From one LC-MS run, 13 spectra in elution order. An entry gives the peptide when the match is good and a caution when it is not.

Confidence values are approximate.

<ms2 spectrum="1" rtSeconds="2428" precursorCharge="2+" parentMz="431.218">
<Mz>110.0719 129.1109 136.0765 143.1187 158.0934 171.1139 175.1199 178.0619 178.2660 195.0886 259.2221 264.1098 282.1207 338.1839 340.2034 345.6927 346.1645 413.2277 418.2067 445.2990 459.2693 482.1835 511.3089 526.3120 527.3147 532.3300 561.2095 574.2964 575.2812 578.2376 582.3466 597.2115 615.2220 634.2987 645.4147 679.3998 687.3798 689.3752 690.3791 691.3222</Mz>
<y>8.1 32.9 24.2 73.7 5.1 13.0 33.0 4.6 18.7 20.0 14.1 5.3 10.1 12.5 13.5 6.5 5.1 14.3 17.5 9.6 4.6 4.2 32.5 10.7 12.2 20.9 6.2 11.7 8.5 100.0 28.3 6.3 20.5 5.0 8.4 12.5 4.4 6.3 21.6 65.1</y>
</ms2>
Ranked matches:
  GLIC(cam)NER	fairly confident
Peaks accounted for:
| m/z | ion |
|---|---|
| 578.2376 | y4 |
| 143.1187 | a2 |
| 691.3222 | y5 |
| 175.1199 | y1 |
| 418.2067 | y3 |
| 171.1139 | b2 |
| 561.2095 | y4-NH3 |
| 346.1645 | y5²⁺ |
| 158.0934 | y1-NH3 |

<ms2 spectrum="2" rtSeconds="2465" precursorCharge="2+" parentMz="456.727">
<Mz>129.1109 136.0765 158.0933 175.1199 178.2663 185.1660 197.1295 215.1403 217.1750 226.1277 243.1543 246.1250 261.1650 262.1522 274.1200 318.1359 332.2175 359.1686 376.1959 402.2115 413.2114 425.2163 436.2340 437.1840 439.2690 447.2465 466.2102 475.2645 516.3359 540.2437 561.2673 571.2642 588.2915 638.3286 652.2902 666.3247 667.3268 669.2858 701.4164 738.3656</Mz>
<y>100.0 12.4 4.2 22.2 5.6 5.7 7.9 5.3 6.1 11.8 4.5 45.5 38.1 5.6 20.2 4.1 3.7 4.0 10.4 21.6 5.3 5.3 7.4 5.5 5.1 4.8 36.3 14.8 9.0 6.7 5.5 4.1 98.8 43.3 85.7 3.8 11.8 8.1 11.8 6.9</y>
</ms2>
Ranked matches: unassigned

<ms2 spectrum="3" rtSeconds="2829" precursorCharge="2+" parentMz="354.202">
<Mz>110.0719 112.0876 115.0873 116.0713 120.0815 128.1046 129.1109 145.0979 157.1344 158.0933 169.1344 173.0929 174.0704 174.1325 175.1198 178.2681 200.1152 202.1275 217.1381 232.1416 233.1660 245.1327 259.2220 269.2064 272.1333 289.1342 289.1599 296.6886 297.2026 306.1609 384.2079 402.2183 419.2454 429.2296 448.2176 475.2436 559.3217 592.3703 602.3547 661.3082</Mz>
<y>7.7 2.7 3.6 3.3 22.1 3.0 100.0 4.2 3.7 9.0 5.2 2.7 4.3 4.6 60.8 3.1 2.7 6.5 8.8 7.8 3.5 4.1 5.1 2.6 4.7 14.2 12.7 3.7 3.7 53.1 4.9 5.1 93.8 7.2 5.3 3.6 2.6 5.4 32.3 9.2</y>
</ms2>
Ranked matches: unidentified

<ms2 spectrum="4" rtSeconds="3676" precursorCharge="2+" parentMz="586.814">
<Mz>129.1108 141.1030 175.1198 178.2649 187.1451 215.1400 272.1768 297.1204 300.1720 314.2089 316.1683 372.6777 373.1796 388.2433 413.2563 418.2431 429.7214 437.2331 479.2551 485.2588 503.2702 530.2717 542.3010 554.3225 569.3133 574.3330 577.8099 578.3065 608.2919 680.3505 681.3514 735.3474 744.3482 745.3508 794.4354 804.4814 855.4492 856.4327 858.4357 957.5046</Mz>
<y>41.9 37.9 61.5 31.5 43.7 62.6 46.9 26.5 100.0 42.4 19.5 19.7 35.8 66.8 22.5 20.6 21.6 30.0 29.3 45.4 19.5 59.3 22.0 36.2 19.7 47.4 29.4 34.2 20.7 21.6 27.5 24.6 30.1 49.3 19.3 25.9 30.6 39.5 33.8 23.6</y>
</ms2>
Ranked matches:
  IWLEQN(deam)GRR	leaning
  IWLEQ(deam)NGRR	doubtful
Peaks accounted for for the first candidate:
| m/z | ion |
|---|---|
| 300.1720 | b2 |
| 388.2433 | y3 |
| 175.1198 | y1 |
| 530.2717 | y8²⁺ |
| 272.1768 | a2 |
| 485.2588 | y4-H2O |
| 856.4327 | y7-NH3 |
| 578.3065 | precursor-NH3²⁺ |
| 855.4492 | y7-H2O |
| 437.2331 | y7²⁺ |
| 577.8099 | precursor-H2O²⁺ |
| 413.2563 | b3 |
| 542.3010 | b4 |
| 316.1683 | y5²⁺ |
| 503.2702 | y4 |

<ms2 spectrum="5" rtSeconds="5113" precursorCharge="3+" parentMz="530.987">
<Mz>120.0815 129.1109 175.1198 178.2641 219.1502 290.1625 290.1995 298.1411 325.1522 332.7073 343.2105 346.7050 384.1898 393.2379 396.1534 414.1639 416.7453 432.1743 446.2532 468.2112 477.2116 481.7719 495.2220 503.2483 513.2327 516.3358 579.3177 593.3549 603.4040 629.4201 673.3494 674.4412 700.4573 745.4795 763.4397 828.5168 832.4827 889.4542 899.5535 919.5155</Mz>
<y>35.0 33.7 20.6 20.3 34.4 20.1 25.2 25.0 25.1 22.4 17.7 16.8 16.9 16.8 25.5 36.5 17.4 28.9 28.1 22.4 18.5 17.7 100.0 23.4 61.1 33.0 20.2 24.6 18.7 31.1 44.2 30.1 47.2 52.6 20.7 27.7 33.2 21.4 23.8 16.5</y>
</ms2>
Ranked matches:
  LGRDVLSRILYGAR with an M+2 precursor	doubtful
Peaks accounted for:
| m/z | ion |
|---|---|
| 175.1198 | y1 |
| 579.3177 | y5 |
| 290.1625 | y5²⁺ |
| 346.7050 | y6²⁺ |

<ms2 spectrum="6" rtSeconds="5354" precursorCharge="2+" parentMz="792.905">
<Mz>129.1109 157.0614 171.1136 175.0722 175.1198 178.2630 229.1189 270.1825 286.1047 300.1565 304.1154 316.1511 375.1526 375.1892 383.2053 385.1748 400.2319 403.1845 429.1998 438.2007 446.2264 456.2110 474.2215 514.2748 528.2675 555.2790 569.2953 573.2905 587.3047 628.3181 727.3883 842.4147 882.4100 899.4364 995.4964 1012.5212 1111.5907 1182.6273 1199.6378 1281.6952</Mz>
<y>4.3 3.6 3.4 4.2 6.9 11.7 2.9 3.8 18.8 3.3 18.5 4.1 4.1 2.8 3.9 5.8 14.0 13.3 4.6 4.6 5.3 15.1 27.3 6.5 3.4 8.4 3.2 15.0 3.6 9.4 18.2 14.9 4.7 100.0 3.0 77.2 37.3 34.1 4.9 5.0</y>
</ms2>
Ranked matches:
  SSQ(deam)VAVLGDVNNPQR	confident
Peaks accounted for:
| m/z | ion |
|---|---|
| 899.4364 | y8 |
| 1012.5212 | y9 |
| 1111.5907 | y10 |
| 1182.6273 | y11 |
| 474.2215 | b5 |
| 286.1047 | b3-H2O |
| 304.1154 | b3 |
| 727.3883 | y6 |
| 456.2110 | b5-H2O |
| 573.2905 | b6 |
| 842.4147 | y7 |
| 400.2319 | y3 |
| 403.1845 | b4 |
| 628.3181 | y5 |
| 555.2790 | b6-H2O |
| 175.1198 | y1 |
| 514.2748 | y4 |
| 385.1748 | b4-H2O |
| 446.2264 | a5 |
| 1281.6952 | y12 |
| 882.4100 | y8-NH3 |
| 175.0722 | b2 |
| 316.1511 | int. SQ(deam)V |
| 383.2053 | y3-NH3 |
| 270.1825 | int. VAV |
| 157.0614 | b2-H2O |
| 171.1136 | int. VA |
| 300.1565 | int. Q(deam)VA |
| 995.4964 | y9-NH3 |
| 229.1189 | int. Q(deam)V |
| 375.1892 | a4 |

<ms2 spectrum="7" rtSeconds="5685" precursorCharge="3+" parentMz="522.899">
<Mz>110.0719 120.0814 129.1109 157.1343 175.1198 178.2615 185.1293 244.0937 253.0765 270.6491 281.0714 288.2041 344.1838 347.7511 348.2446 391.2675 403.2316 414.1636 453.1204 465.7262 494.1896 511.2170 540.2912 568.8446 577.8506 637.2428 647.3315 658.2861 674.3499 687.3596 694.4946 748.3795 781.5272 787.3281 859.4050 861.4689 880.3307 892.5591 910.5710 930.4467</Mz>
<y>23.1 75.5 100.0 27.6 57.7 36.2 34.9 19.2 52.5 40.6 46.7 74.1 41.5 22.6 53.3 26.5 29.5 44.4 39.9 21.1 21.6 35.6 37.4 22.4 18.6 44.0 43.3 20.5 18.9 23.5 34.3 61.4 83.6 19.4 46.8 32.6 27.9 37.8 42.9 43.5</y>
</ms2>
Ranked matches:
  C(pyrocam)HGDALAGDFHDLR	leaning
Peaks accounted for:
| m/z | ion |
|---|---|
| 120.0814 | imm F |
| 288.2041 | y2 |
| 175.1198 | y1 |
| 253.0765 | a2 |
| 859.4050 | y7 |
| 281.0714 | b2 |
| 637.2428 | b6 |
| 930.4467 | y8 |
| 344.1838 | y5²⁺ |
| 270.6491 | y4²⁺ |
| 453.1204 | b4 |
| 540.2912 | y4 |
| 185.1293 | int. AL |
| 403.2316 | y3 |
| 880.3307 | b9 |
| 157.1343 | int. AL-CO |
| 687.3596 | y5 |
| 110.0719 | imm H |
| 465.7262 | y8²⁺ |
| 244.0937 | int. GDA |

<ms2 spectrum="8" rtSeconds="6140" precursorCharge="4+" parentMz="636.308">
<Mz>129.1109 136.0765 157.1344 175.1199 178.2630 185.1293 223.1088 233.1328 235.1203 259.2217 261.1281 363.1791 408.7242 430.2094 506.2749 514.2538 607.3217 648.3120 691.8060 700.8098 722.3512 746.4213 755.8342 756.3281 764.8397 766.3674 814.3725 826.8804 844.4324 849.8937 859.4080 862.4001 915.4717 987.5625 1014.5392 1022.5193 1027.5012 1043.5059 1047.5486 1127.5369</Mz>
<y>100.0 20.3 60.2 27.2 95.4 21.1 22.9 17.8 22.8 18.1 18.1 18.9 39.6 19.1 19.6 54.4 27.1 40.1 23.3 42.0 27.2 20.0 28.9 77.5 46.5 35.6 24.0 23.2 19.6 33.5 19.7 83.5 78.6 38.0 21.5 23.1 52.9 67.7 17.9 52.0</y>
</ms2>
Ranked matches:
  N(deam)GLPHQPVAVQEDEPAHDTPFSR	leaning
  NGLPHQ(deam)PVAVQEDEPAHDTPFSR	doubtful
Peaks accounted for for the first candidate:
| m/z | ion |
|---|---|
| 915.4717 | b9 |
| 756.3281 | y13-NH3²⁺ |
| 514.2538 | y9²⁺ |
| 1027.5012 | y9 |
| 764.8397 | y13²⁺ |
| 700.8098 | y12²⁺ |
| 648.3120 | b6 |
| 849.8937 | y15²⁺ |
| 755.8342 | y13-H2O²⁺ |
| 175.1199 | y1 |
| 722.3512 | y6 |
| 607.3217 | y5 |
| 814.3725 | y14²⁺ |
| 691.8060 | y12-H2O²⁺ |
| 235.1203 | int. PH |
| 1014.5392 | b10 |
| 859.4080 | y7 |
| 506.2749 | y4 |
| 844.4324 | b8 |
| 430.2094 | y7²⁺ |
| 363.1791 | int. PHQ |

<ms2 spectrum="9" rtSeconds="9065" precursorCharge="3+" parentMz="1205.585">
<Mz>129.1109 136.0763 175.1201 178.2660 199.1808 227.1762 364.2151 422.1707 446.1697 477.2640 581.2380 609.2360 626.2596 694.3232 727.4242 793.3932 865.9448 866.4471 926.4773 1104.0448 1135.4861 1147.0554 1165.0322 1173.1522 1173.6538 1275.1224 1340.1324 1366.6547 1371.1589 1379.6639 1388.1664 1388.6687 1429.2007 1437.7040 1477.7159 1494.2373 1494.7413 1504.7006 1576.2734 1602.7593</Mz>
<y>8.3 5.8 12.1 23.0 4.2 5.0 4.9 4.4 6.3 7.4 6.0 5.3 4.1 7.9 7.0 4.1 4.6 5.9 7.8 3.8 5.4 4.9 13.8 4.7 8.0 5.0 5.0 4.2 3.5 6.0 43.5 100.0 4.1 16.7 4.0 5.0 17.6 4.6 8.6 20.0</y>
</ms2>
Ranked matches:
  GFSGNYIVPEQQSGFGSQPGFC(cam)TLTPEPGELRR with an M+2 precursor	fairly confident
Peaks accounted for:
| m/z | ion |
|---|---|
| 1388.6687 | y25²⁺ isotope |
| 1388.1664 | y25²⁺ |
| 1494.7413 | y27²⁺ isotope |
| 1437.7040 | y26²⁺ |
| 175.1201 | y1 |
| 477.2640 | y8²⁺ |
| 727.4242 | y6 |
| 446.1697 | b5-NH3 |
| 1379.6639 | y25-NH3²⁺ |
| 136.0763 | imm Y |
| 609.2360 | b6-NH3 |
| 1275.1224 | y23²⁺ |
| 1494.2373 | y27²⁺ |
| 364.2151 | y6²⁺ |
| 1147.0554 | y21²⁺ |
| 422.1707 | int. SGNY |
| 626.2596 | b6 |
| 1429.2007 | y26-NH3²⁺ |

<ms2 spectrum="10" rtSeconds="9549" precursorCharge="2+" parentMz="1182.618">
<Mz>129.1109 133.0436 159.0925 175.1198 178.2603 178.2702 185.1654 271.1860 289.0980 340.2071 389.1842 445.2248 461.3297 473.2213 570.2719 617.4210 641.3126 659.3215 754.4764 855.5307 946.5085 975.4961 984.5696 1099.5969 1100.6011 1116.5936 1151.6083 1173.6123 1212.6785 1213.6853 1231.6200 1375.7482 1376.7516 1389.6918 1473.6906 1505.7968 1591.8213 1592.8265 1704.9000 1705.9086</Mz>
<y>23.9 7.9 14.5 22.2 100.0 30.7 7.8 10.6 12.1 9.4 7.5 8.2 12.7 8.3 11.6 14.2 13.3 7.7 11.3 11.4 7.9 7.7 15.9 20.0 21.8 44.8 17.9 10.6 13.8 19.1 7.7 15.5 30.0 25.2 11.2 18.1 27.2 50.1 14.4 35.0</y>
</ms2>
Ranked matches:
  LSETLDEKAM(ox)ALAISLTEGQAR with an M+1 precursor	tentative
Peaks accounted for:
| m/z | ion |
|---|---|
| 1705.9086 | y16 isotope |
| 1389.6918 | b13 |
| 175.1198 | y1 |
| 1213.6853 | y12-NH3 isotope |
| 1704.9000 | y16 |
| 1212.6785 | y12-NH3 |
| 641.3126 | b6-H2O |
| 1173.6123 | precursor-NH3²⁺ |
| 659.3215 | b6 |

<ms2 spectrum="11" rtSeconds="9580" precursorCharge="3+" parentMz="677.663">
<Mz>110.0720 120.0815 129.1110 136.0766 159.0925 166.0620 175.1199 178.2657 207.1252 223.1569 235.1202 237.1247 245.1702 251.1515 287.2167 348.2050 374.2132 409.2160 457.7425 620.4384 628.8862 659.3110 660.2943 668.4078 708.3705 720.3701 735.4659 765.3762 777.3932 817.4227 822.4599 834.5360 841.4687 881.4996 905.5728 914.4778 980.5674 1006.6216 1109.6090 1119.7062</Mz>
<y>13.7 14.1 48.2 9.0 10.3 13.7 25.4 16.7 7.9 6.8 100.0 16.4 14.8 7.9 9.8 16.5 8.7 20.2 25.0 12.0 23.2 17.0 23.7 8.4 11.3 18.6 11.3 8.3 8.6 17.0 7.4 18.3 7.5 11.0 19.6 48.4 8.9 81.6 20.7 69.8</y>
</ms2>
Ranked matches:
  TYFASFGDNLPPPGLYDR with an M+1 precursor	tentative
Peaks accounted for:
| m/z | ion |
|---|---|
| 914.4778 | y8 |
| 175.1199 | y1 |
| 457.7425 | y8²⁺ |
| 409.2160 | y7²⁺ |
| 720.3701 | y6 |
| 817.4227 | y7 |
| 237.1247 | a2 |
| 120.0815 | imm F |
| 136.0766 | imm Y |
| 765.3762 | y14-H2O²⁺ |

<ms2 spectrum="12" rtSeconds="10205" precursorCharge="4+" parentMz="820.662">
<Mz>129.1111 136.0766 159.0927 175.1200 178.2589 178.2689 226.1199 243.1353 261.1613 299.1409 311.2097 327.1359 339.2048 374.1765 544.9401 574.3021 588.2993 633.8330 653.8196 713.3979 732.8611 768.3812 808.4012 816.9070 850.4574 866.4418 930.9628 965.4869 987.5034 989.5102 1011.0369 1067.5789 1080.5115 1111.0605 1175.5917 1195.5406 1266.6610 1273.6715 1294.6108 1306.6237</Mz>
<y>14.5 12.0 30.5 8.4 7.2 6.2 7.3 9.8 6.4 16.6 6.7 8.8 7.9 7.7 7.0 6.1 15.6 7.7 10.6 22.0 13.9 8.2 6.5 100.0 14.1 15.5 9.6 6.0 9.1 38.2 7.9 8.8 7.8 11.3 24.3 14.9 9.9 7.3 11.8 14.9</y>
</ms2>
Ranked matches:
  LAVHLN(deam)GDPAWMIEVPAGLVDDDHPEQAIR	fairly confident
Peaks accounted for:
| m/z | ion |
|---|---|
| 816.9070 | y15²⁺ |
| 989.5102 | b10 |
| 159.0927 | imm W |
| 1175.5917 | b11 |
| 713.3979 | y6 |
| 588.2993 | b11²⁺ |
| 866.4418 | y16²⁺ |
| 1195.5406 | y10 |
| 1306.6237 | b12 |
| 850.4574 | y7 |
| 732.8611 | y13²⁺ |
| 1294.6108 | y11 |
| 653.8196 | b12²⁺ |
| 243.1353 | int. IE |
| 930.9628 | y17²⁺ |
| 987.5034 | y18²⁺ |
| 175.1200 | y1 |
| 768.3812 | y14²⁺ |
| 339.2048 | int. PAGL |
| 1080.5115 | y9 |
| 374.1765 | int. MIE |
| 226.1199 | int. PAG |
| 544.9401 | y15³⁺ |
| 808.4012 | y15-NH3²⁺ |
| 965.4869 | y8 |

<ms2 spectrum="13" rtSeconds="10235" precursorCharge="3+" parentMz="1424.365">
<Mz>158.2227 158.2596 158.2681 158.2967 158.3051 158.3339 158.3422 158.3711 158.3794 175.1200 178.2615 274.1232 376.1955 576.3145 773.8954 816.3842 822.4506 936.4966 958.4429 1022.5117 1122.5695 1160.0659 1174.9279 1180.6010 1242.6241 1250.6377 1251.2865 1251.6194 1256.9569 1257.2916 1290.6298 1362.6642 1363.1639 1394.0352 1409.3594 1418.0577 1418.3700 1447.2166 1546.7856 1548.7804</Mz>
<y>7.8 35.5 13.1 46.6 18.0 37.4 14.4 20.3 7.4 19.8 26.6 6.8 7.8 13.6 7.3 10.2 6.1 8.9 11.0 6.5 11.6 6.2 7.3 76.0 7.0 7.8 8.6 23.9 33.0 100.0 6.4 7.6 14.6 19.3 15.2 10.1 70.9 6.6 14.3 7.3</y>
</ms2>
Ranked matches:
  LC(cam)IDNDARGTSTGNRIWLFQFNGSPAQQWNFVSLSNR with an M+1 precursor	fairly confident
Peaks accounted for:
| m/z | ion |
|---|---|
| 1418.3700 | precursor-NH3³⁺ |
| 175.1200 | y1 |
| 1363.1639 | b24²⁺ isotope |
| 1546.7856 | y13 |
| 576.3145 | y5 |
| 1122.5695 | y9 |
| 958.4429 | b8 |
| 816.3842 | b15²⁺ |
| 936.4966 | y8 |
| 376.1955 | y3 |
| 1250.6377 | y10 |
| 1362.6642 | b24²⁺ |
| 773.8954 | y13²⁺ |
| 274.1232 | b2 |
| 1022.5117 | b18²⁺ |
| 1290.6298 | b22²⁺ |
| 1160.0659 | b20²⁺ |
| 822.4506 | y7 |

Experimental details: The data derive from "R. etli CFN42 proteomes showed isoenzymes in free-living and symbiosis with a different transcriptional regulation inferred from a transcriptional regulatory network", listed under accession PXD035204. Species: Rhizobium etli CFN 42. Sample conditions: strain: CFN42; material: bacteroids from root nodules; setting: symbiosis with Phaseolus vulgaris; time: 18 days post-inoculation. The enzyme used for digestion was trypsin. For these measurements the instrument was LTQ and fragmentation was done by HCD.